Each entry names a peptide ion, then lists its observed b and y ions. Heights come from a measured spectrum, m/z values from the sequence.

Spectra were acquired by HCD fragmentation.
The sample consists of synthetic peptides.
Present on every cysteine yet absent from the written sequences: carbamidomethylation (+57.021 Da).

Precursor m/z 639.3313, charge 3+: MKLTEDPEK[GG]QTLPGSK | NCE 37
147.113: 6 y1+
234.145: 10 y2+
260.143: 9 b2+
291.166: 12 y3+
373.227: 11 b3+
388.219: 100 y4+
474.274: 2 b4+
486.777: 1 y8++
501.303: 10 y5+
551.299: 2 y9++
599.825: 13 y10++
602.351: 12 y6+
657.338: 1 y11++
718.344: 13 b6+
730.409: 11 y7+
815.397: 1 b7+
944.439: 3 b8+
972.547: 5 y8+
1101.590: 2 y9+
1198.643: 4 y10+

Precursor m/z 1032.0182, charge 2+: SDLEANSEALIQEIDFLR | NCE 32
175.119: 41 y1+
203.066: 12 b2+
288.203: 7 y2+
316.150: 33 b3+
435.271: 75 y3+
445.193: 22 b4+
516.230: 16 b5+
550.298: 35 y4+
663.382: 32 y5+
792.425: 35 y6+
920.484: 74 y7+
1030.469: 6 b10+
1033.568: 100 y8+
1146.652: 66 y9+
1217.689: 84 y10+
1346.731: 37 y11+
1433.763: 62 y12+
1547.806: 56 y13+
1618.844: 34 y14+

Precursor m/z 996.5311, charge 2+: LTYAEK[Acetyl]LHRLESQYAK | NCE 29
147.113: 22 y1+
215.139: 9 b2+
218.150: 30 y2+
381.213: 42 y3+
449.239: 8 b4+
509.272: 9 y4+
596.304: 66 y5+
634.362: 4 b10++
698.883: 31 b11++
707.894: 18 y11++
725.346: 19 y6+
742.399: 20 b12++
748.388: 23 b6+
772.415: 7 y12++
806.428: 90 b13++
807.934: 23 y13++
838.430: 22 y7+
861.472: 6 b7+
887.960: 100 b14++
889.465: 32 y14++
923.478: 83 b15++
939.989: 24 y15++
994.532: 40 y8+
998.531: 22 b8+
1131.591: 70 y9+
1154.632: 24 b9+
1244.675: 29 y10+
1267.716: 9 b10+
1396.758: 45 b11+
1414.780: 18 y11+
1543.823: 13 y12+
1611.849: 16 b13+
1614.860: 7 y13+

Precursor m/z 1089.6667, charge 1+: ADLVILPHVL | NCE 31
300.155: 25 b3+
368.229: 22 y3+
399.224: 56 b4+
465.282: 100 y4+
512.308: 39 b5+
578.366: 14 y5+
625.392: 8 b6+
691.450: 5 y6+
859.504: 11 b8+
958.572: 6 b9+

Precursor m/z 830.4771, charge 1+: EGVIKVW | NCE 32
187.071: 19 b2+
286.140: 100 b3+
304.166: 10 y2+
399.224: 27 b4+
432.261: 31 y3+
527.319: 13 b5+
545.345: 9 y4+
626.387: 73 b6+

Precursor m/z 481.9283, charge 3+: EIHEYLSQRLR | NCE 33
175.119: 12 y1+
288.203: 4 y2+
330.201: 4 y5++
380.193: 6 b3+
386.743: 7 y6++
468.275: 52 y7++
532.796: 100 y8++
601.325: 73 y9++
657.867: 2 y10++
659.395: 2 y5+
935.542: 1 y7+

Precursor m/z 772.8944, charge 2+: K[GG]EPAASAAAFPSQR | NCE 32
175.119: 3 y1+
372.188: 18 b2+
469.241: 2 b3+
487.262: 14 y4+
540.278: 3 b4+
587.304: 6 y12++
611.315: 3 b5+
634.331: 10 y5+
705.368: 10 y6+
776.405: 12 y7+
847.442: 9 y8+
934.474: 18 y9+
1005.511: 18 y10+
1076.548: 8 y11+
1155.579: 2 b11+
1173.601: 100 y12+
1302.644: 3 y13+

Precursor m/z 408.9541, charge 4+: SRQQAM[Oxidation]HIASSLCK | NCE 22
147.113: 12 y1+
186.603: 11 b3++
210.617: 17 y3++
244.140: 26 b2+
250.632: 22 b4++
254.133: 18 y4++
286.151: 6 b5++
297.649: 12 y5++
307.143: 98 y2+
323.496: 10 b8+++
347.175: 11 b9+++
372.199: 28 b3+
378.520: 8 y10+++
405.196: 7 b11+++
420.228: 79 y3+
428.198: 57 b7++
458.239: 26 y8++
484.740: 60 b8++
500.258: 28 b4+
507.260: 73 y4+
515.926: 9 y13+++
520.259: 66 b9++
531.757: 91 y9++
563.775: 27 b10++
567.276: 100 y10++
594.292: 70 y5+
607.291: 15 b11++
631.305: 8 y11++
665.329: 39 y6+
718.330: 2 b6+
778.413: 10 y7+
855.389: 3 b7+
915.472: 3 y8+

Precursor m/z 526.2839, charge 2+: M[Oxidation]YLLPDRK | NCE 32
147.113: 2 y1+
258.150: 2 y4++
303.214: 17 y2+
311.106: 43 b2+
314.692: 1 y5++
371.235: 1 y6++
418.241: 4 y3+
424.190: 63 b3+
452.766: 2 y7++
515.294: 100 y4+
537.274: 3 b4+
628.378: 65 y5+
741.462: 64 y6+
904.525: 13 y7+